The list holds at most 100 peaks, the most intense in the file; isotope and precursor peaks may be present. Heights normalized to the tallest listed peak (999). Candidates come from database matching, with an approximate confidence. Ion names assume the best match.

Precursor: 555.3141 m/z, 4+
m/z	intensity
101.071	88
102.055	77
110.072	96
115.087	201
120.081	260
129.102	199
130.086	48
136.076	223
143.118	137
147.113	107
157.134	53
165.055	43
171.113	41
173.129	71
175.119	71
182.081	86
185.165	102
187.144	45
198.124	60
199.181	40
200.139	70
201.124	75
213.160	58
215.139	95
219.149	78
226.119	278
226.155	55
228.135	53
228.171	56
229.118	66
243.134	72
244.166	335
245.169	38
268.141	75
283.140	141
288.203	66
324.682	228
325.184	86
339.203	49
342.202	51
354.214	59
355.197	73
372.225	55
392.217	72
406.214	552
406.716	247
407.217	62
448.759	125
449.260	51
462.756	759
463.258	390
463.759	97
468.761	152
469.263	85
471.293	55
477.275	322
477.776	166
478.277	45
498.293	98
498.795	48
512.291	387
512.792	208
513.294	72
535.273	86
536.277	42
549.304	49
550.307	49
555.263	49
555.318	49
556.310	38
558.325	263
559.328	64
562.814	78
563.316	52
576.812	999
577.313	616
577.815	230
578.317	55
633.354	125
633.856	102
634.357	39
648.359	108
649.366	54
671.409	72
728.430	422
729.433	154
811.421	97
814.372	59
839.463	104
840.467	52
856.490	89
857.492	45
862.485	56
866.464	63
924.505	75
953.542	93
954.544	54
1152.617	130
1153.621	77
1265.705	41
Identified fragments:
Imm-Q 101.071
Imm-E 102.055
Imm-H 110.072
y1-18 129.102
y1-17 130.086
Imm-Y 136.076
int(GL-28) 143.118
y1 147.113
int(GL) 171.113
int(LS-28) 173.129
int(LV-28) 185.165
int(PQ-28) 198.124
int(VQ-28) 200.139
int(LS) 201.124
int(LV) 213.160
int(EI-28) 215.139
int(PQ) 226.119
y2-18 226.155
int(VQ) 228.135
int(VE) 229.118
int(EI) 243.134
y2 244.166
y2 M+1 245.169
b5^2 268.141
int(PQG) 283.140
b6^2 324.682
int(VQP) 325.184
int(IPQ) 339.203
int(LVE) 342.202
y3-18 354.214
y3-17 355.197
y3 372.225
b7^2 406.214
b7^2 M+1 406.716
b7^2 M+2 407.217
b8^2 462.756
b8^2 M+1 463.258
b8^2 M+2 463.759
y9-17^2 468.761
y9-17^2 M+1 469.263
y4 471.293
y9^2 477.275
y9^2 M+1 477.776
y9^2 M+2 478.277
b9^2 512.291
b9^2 M+1 512.792
b9^2 M+2 513.294
b5 535.273
b5 M+1 536.277
prec^4 555.318
y5 558.325
y5 M+1 559.328
b10^2 576.812
b10^2 M+1 577.313
b10^2 M+2 577.815
b10^2 M+3 578.317
b11^2 633.354
b11^2 M+1 633.856
b11^2 M+2 634.357
b6 648.359
b6 M+1 649.366
y6 671.409
y7 728.430
y7 M+1 729.433
b7 811.421
y8-17 839.463
y8-17 M+1 840.467
y8 856.490
y8 M+1 857.492
b8 924.505
y9 953.542
y9 M+1 954.544
b10 1152.617
b10 M+1 1153.621
b11 1265.705
Putative peptide: RSPGHLYLVEIPQGLSVQPK
P(correct): 99%
Mods: none
Mass error: +0.1 ppm
Intensity explained: 86%
Bond coverage: 15 of 19
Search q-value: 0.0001
From protein: E3 ubiquitin-protein ligase RNF213 (Rnf213, E9Q555)

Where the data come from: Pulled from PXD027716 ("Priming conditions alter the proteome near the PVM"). Derived from Mus musculus. The sample: strain: T. gondii ME49 expressing GFP and luciferase; material: bone marrow-derived dendritic cells; treatment: Toxoplasma gondii infection; time: 2 h post-infection. Enzymatic digestion was performed using trypsin. Fragment spectra were generated by HCD and measured on Q Exactive HF.